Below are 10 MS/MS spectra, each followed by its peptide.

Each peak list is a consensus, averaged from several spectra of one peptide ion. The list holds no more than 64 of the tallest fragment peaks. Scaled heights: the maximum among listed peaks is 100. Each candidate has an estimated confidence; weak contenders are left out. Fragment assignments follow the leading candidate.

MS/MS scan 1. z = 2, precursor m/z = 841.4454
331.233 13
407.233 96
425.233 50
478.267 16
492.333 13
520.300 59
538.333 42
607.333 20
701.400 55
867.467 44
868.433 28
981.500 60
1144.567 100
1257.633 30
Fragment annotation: 331.23 y3, 407.23 b4-H2O, 425.23 b4, 520.30 b5-H2O, 538.33 b5, 607.33 y5, 701.40 b6, 867.47 y7, 981.50 y8, 1144.57 y9, 1257.63 y10
Shortlist: {"Q[Gln->pyro-Glu]VLTLYNPYEFALK": "strong"}
Modified residues: cyclisation to pyroglutamate on Q1
Protein: Motile sperm domain-containing protein 1 (Mospd1, Q5RJS6)
Protein's organism: Rattus norvegicus

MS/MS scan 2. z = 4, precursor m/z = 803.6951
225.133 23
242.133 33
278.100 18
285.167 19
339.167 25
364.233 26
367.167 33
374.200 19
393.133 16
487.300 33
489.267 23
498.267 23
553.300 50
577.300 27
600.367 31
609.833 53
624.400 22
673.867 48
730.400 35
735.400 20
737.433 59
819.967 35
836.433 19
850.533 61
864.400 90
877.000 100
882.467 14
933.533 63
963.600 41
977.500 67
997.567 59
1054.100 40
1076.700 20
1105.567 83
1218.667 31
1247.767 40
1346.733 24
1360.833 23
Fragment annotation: 364.23 int IIH, 367.17 b4, 374.20 y3, 487.30 y4, 489.27 b10++, 553.30 b11++, 577.30 b6, 600.37 y5, 609.83 b12++, 624.40 y11++, 673.87 b13++, 730.40 b14++, 735.40 b8, 737.43 y6, 819.97 y14++, 836.43 a9, 850.53 y7, 864.40 b9, 877.00 y15++, 933.53 y16++, 963.60 y8, 977.50 b10, 997.57 y17++, 1054.10 y18++, 1076.70 y9, 1105.57 b11, 1218.67 b12, 1247.77 y11, 1346.73 b13, 1360.83 y12
Shortlist: {"AASHPITGEIQLQINYDLGNLIIHILQAR": "very strong"}
Modified residues: none
Protein: Protein piccolo (Pclo, Q9JKS6)
Protein's organism: Rattus norvegicus

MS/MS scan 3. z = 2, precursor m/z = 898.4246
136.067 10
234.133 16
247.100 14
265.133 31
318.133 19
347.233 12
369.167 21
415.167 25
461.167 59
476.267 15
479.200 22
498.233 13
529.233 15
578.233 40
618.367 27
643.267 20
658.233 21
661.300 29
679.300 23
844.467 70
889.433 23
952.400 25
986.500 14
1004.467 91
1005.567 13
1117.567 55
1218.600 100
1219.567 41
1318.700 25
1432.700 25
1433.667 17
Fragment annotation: 347.23 y3, 461.17 b4-H2O, 476.27 y4, 578.23 b5, 618.37 y6, 661.30 b6-H2O, 679.30 b6, 844.47 y8, 889.43 precursor-H2O++, 952.40 b8, 986.50 y9-H2O, 1004.47 y9, 1117.57 y10, 1218.60 y11, 1432.70 y13
Shortlist: {"EYADVTLC[Carbamidomethyl]PEAAELSK": "very strong"}
Modified residues: carbamidomethylation on C8

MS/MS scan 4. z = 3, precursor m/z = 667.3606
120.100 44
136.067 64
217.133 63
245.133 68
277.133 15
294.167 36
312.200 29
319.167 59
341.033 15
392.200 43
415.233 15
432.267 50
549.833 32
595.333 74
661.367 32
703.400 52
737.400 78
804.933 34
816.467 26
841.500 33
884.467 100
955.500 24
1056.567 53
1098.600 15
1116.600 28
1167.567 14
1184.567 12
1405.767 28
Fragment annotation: 217.13 a2, 245.13 b2, 319.17 y3, 392.20 b3, 415.23 y4-NH3, 432.27 y4, 595.33 y5, 661.37 precursor-H2O+++, 703.40 b6, 737.40 y7, 804.93 y15++, 816.47 b7, 884.47 y8, 955.50 y9, 1056.57 y10, 1098.60 b10-H2O, 1116.60 b10, 1167.57 y11-NH3, 1184.57 y11, 1405.77 b13
Shortlist: {"MLFPTLLQTAFAAYLGSR": "very strong"}
Modified residues: none
Protein: Transmembrane protein 126A (Tmem126a, Q5HZA9)
Protein's organism: Rattus norvegicus

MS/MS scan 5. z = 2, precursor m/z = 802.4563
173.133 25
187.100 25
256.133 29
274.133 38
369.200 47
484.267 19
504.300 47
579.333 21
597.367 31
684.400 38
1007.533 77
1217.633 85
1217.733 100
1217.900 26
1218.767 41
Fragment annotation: 187.10 b2, 256.13 b3-H2O, 274.13 b3, 369.20 b4-H2O, 484.27 b5, 579.33 b6-H2O, 597.37 b6, 684.40 y6, 1007.53 y9, 1217.73 y11
Shortlist: {"SVSIPIPPEPLALDR": "strong"}
Modified residues: none
Protein: Protein piccolo (Pclo, Q9JKS6)
Protein's organism: Rattus norvegicus

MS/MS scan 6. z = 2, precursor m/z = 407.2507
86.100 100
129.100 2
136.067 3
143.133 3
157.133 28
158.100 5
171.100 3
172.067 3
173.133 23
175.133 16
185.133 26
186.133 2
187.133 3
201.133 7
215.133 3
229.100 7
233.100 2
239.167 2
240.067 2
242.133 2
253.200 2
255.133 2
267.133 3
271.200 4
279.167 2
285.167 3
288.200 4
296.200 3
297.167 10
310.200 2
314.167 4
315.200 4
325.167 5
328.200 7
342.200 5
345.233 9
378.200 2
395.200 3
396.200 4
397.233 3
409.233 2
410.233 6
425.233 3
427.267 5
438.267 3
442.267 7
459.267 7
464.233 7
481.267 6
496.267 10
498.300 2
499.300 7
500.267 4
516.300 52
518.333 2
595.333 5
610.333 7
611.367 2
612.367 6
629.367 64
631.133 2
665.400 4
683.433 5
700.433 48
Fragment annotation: 86.10 immonium L/I, 157.13 a2, 158.10 y1-NH3, 185.13 b2, 186.13 b2 13C, 229.10 int GNG, 285.17 int LGN, 288.20 y2, 315.20 y6++, 328.20 y3-NH3, 342.20 y7-NH3++, 345.23 y3, 442.27 y4-NH3, 459.27 y4, 516.30 y5, 612.37 y6-NH3, 629.37 y6, 700.43 y7
Shortlist: {"IALGNGLR": "very strong"}
Modified residues: none
Protein: Long-chain fatty acid transport protein 2 (Slc27a2, P97524)
Protein's organism: Rattus norvegicus

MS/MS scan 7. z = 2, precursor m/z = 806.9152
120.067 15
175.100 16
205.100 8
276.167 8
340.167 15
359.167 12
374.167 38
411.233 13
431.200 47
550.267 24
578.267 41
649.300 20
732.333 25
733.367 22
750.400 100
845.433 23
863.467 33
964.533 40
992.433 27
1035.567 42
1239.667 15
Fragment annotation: 205.10 int GF, 340.17 int PNQ, 374.17 b3, 411.23 y3, 431.20 b4, 550.27 a5, 578.27 b5, 649.30 b6, 732.33 b7-H2O, 733.37 y6-NH3, 750.40 y6, 845.43 b8-H2O, 863.47 y7, 964.53 y8, 1035.57 y9, 1239.67 y11
Shortlist: {"Q[Gln->pyro-Glu]YVGFATLPNQVHR": "very strong"}
Modified residues: cyclisation to pyroglutamate on Q1
Protein: Septin-5 (Septin5, Q9JJM9)
Protein's organism: Rattus norvegicus

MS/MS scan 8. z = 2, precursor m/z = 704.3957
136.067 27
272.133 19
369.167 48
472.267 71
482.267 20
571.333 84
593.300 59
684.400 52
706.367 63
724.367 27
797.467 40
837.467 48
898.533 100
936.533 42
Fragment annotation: 472.27 y4, 571.33 y5, 593.30 b6-H2O, 684.40 y6, 706.37 b7-H2O, 724.37 b7, 797.47 y7, 837.47 b8, 898.53 y8, 936.53 b9
Shortlist: {"E[Glu->pyro-Glu]GDLITLLVPEAR": "strong"}
Modified residues: cyclisation to pyroglutamate on E1
Protein: BAR/IMD domain-containing adapter protein 2 (Baiap2, Q6GMN2)
Protein's organism: Rattus norvegicus

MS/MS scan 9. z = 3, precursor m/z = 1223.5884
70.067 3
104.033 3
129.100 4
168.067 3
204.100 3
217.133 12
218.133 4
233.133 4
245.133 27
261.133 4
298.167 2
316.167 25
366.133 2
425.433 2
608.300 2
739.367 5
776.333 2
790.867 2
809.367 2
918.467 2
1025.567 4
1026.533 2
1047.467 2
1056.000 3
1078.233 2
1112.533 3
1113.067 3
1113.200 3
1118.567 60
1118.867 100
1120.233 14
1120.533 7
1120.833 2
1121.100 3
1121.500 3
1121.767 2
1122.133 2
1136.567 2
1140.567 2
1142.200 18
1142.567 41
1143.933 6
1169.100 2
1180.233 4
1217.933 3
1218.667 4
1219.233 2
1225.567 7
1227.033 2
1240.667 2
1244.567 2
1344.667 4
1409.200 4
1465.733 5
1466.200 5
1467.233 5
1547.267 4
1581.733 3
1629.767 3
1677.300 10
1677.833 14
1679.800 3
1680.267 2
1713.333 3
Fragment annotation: 70.07 immonium P, 129.10 y1-H2O, 217.13 a2, 218.13 a2 13C, 245.13 b2, 298.17 b3-H2O, 316.17 b3, 739.37 b6, 790.87 y14++, 918.47 y17-NH3++, 1025.57 y9, 1047.47 y19-NH3++, 1056.00 y19++, 1112.53 y20++, 1140.57 y10, 1169.10 y21++, 1217.93 precursor-NH3+++, 1344.67 y24++, 1465.73 y26++, 1547.27 y27++, 1677.30 y29++, 1679.80 b30-NH3++
Shortlist: {"MLAPYYNQGFFLLEEGSKPEDVDGVLEEFGFK": "strong"}
Modified residues: none
Protein: Peroxisomal bifunctional enzyme (Ehhadh, P07896)
Protein's organism: Rattus norvegicus

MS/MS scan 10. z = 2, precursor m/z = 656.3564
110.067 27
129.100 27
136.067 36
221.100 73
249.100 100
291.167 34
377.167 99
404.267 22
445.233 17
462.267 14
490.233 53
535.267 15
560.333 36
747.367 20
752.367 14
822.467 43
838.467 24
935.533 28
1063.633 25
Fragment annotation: 129.10 y1-H2O, 221.10 a2, 249.10 b2, 291.17 y3, 377.17 b3, 490.23 b4, 560.33 y6, 752.37 b6, 822.47 y8, 935.53 y9, 1063.63 y10
Shortlist: {"Q[Gln->pyro-Glu]HQLYVGVLGSK": "strong"}
Modified residues: cyclisation to pyroglutamate on Q1
Protein: N(G),N(G)-dimethylarginine dimethylaminohydrolase 1 (Ddah1, O08557)
Protein's organism: Rattus norvegicus

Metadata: The sample was prepared from Rattus norvegicus. Note that fragmentation was by CID.